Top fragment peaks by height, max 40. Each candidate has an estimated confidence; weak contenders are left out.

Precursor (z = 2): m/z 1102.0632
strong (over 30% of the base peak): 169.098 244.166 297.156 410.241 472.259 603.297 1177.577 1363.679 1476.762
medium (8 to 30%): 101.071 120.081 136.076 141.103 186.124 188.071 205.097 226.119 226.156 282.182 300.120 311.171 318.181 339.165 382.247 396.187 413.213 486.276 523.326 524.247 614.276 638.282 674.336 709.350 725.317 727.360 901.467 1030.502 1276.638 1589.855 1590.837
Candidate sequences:
#1 DTTPAQIISVFENLAMPMPK (very high, 99%)
PTMs: none
Theoretical neutral mass: 2202.1065 Da
Precursor mass error: +2.4 ppm
Explained intensity: 72%
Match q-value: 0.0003
Observed mass: 2202.112 Da
Stretches of unproven order: D1-Q6, N13-L14, P17-M18, P19-K20
Identified fragments: 297.156 -> internal PAQ; 472.259 -> y4+; 244.166 -> y2+; 169.098 -> internal PA; 1363.679 -> y12+; 410.241 -> internal PAQI; 1177.577 -> y10+; 1476.762 -> y13+; 603.297 -> y5+; 300.120 -> b3-H2O+; 523.326 -> internal PAQII; 1589.855 -> y14+; 120.081 -> imm F; 1276.638 -> y11+; 727.360 -> b7+; 674.336 -> y6+; 1030.502 -> y9+; 614.276 -> b6+; 141.103 -> internal PA-CO; 901.467 -> y8+; 709.350 -> b7-H2O+; 101.071 -> imm Q; 226.156 -> y2-H2O+

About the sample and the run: The enzyme used for digestion was trypsin. These are HCD spectra.